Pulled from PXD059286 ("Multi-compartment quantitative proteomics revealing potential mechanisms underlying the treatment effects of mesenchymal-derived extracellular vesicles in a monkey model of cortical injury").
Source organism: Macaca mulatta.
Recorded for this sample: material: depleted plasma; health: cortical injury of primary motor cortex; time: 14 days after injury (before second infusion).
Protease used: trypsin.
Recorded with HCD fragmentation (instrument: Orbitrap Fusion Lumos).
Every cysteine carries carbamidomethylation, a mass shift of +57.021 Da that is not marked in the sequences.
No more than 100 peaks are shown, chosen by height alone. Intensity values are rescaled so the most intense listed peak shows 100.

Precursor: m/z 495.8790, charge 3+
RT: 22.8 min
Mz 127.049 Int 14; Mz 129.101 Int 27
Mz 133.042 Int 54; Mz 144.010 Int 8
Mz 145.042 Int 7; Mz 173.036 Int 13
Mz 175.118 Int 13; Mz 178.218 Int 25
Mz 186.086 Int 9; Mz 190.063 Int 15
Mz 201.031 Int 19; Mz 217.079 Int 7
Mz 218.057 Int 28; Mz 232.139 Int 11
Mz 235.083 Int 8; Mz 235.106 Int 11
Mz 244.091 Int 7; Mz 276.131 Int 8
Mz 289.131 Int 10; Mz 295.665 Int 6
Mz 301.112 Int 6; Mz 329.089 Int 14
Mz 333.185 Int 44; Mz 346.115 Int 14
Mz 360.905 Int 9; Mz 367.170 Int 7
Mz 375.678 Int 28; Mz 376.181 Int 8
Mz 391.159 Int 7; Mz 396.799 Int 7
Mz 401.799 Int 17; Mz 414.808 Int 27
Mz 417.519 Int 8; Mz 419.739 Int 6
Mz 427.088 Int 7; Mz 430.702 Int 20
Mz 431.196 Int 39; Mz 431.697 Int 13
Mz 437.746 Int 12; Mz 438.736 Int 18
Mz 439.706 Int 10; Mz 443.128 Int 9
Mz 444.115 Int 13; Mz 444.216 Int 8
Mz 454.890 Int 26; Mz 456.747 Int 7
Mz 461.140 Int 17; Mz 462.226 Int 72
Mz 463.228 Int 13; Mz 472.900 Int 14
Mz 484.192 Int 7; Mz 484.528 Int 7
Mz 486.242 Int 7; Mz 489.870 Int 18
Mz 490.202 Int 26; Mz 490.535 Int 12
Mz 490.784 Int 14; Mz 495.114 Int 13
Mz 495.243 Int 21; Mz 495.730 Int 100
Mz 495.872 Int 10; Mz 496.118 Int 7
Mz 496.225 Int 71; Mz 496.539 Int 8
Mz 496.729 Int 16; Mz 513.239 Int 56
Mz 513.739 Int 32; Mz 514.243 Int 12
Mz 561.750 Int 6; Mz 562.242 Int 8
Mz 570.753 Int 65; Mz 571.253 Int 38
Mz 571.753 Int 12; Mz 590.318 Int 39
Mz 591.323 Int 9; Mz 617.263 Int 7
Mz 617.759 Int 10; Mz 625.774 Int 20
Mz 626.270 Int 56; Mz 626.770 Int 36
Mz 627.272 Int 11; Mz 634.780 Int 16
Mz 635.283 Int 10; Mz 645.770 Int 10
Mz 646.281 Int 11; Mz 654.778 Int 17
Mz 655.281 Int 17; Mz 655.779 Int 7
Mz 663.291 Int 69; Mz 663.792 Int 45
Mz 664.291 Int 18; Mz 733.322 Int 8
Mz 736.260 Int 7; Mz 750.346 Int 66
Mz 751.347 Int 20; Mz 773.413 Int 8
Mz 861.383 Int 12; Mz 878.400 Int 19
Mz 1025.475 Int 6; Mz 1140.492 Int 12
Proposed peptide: CGQDFQCKETGR (confident)
Theoretical neutral mass: 1484.6136 Da
Precursor mass error: +1.0 ppm
Share of listed intensity explained: 68%
Bond coverage: 11 of 11
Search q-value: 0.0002
Residues whose order the peaks leave open: none
Interpreted peaks: a1+ (133.042); y1+ (175.118); int. GQ (186.086); a2+ (190.063); b2+ (218.057); y2+ (232.139); int. QD (244.091); int. FQ (276.131); int. CK (289.131); y5++ (295.665); int. GQD (301.112); b3-NH3+ (329.089); y3+ (333.185); b3+ (346.115); y6-NH3++ (367.170); y6++ (375.678); y6++ M+1 (376.181); int. QDF (391.159); y7-H2O++ (430.702); y7-NH3++ (431.196); y7-NH3++ M+1 (431.697); y7++ (439.706); b4-H2O+ (443.128); b4-NH3+ (444.115); y4-H2O+ (444.216); b4+ (461.140); y4+ (462.226); y4+ M+1 (463.228); precursor-H2O+++ (489.870); precursor-NH3+++ (490.202); precursor-NH3+++ M+1 (490.535); precursor+++ (495.872); y8++ (513.239); y8++ M+1 (513.739); y8++ M+2 (514.243); y9-H2O++ (561.750); y9-NH3++ (562.242); y9++ (570.753); y9++ M+1 (571.253); y9++ M+2 (571.753); y5+ (590.318); y5+ M+1 (591.323); y10-H2O++ (625.774); y10-NH3++ (626.270); y10-NH3++ M+1 (626.770); y10-NH3++ M+2 (627.272); y10++ (634.780); y10++ M+1 (635.283); y11-NH3++ (654.778); y11-NH3++ M+1 (655.281); y11-NH3++ M+2 (655.779); y11++ (663.291); y11++ M+1 (663.792); y11++ M+2 (664.291); y6-NH3+ (733.322); b6+ (736.260); y6+ (750.346); y6+ M+1 (751.347); y7-NH3+ (861.383); y7+ (878.400); y8+ (1025.475); y9+ (1140.492)